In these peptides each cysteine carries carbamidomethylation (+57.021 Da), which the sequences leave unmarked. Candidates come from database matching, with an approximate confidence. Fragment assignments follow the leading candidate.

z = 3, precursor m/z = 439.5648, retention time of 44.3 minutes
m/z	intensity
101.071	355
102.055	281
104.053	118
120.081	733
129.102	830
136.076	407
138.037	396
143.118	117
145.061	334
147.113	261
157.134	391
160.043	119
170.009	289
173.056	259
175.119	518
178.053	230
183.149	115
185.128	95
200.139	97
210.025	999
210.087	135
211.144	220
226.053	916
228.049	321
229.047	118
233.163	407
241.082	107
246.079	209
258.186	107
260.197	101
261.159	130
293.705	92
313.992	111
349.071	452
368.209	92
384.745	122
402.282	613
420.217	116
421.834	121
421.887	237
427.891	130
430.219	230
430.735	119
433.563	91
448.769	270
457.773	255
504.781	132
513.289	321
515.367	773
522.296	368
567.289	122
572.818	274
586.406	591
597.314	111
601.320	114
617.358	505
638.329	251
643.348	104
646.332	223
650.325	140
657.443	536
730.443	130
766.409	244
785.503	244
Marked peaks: 147.11: y1, 402.28: y3, 515.37: y4, 258.19: y4²⁺, 586.41: y5, 293.71: y5²⁺, 657.44: y6, 785.50: y7, 457.77: y8²⁺, 522.30: y9²⁺, 572.82: y10²⁺, 173.06: b2, 129.10: y1-H2O, 384.75: y7-NH3²⁺, 448.77: y8-H2O²⁺, 513.29: y9-H2O²⁺, 145.06: a2, 433.56: precursor-H2O³⁺, 101.07: Q immonium, 102.06: E immonium
Peptide candidates: {"DGTEEQAALVRK": 0.99}
Modifications: none
Formula: C54H93N17O21
Theoretical neutral mass: 1315.6732 Da
Matched intensity: 39%
Species: Pseudomonas aeruginosa
Precursor neutral mass: 1315.673 Da
Order not shown by the fragments: D1-G2, V10-R11

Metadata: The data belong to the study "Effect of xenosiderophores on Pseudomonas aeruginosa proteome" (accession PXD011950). Sample species: Pseudomonas aeruginosa PAO1. The sample: strain: PAO1; material: cell lysate; medium: iron-starvation medium. Enzymatic digestion was performed using trypsin. The experiment used Q Exactive as its mass spectrometer.